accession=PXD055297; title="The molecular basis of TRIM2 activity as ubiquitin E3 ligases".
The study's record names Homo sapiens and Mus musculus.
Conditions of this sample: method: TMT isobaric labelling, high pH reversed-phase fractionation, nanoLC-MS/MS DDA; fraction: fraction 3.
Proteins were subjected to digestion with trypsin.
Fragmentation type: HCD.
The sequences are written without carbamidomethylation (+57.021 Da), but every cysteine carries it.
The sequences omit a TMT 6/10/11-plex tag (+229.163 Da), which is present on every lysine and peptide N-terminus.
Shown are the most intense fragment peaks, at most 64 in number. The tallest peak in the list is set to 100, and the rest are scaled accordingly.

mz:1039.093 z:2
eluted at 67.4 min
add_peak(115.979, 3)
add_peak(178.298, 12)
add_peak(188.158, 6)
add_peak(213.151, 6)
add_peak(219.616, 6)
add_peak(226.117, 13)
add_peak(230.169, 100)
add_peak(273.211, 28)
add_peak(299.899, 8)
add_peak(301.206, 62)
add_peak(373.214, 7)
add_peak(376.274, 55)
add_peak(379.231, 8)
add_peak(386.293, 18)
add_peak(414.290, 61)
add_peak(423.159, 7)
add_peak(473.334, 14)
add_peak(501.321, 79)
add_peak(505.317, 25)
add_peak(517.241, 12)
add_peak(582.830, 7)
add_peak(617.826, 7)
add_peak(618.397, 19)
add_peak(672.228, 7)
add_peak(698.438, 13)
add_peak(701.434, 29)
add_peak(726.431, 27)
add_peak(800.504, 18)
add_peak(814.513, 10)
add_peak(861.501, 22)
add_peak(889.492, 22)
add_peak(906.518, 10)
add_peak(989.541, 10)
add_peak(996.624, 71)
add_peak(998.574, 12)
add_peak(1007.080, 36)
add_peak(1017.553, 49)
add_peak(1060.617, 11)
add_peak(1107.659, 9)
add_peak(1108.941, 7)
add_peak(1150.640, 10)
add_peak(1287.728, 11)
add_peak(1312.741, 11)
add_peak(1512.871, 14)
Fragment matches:
- internal PQ, 226.12
- cleaved tag, 230.17
- a1, 273.21
- b1, 301.21
- y1, 376.27
- a2, 386.29
- b2, 414.29
- b3, 501.32
- y2, 505.32
- internal PQYQ, 517.24
- y3, 618.40
- a5, 698.44
- y4-CH4SO, 701.43
- b5, 726.43
- y5-CH4SO, 800.50
- a6, 861.50
- b6, 889.49
- y7-CH4SO, 996.62
- b7, 1017.55
- y7, 1060.62
- b10, 1312.74
Best match: AISPQYQPVVM(+15.99)LEK
ID confidence: 0.99
Next best: -
Mods: oxidation on M11; Molecular formula: C89[13C]8H159N19[15N]2O26S; Calculated mass: 2076.1695 Da; Explained intensity: 77%; Source protein: Cell surface hyaluronidase (Cemip2, Q5FWI3); Species: Mus musculus; Residues whose order the peaks leave open: P4-Q5, P8-V10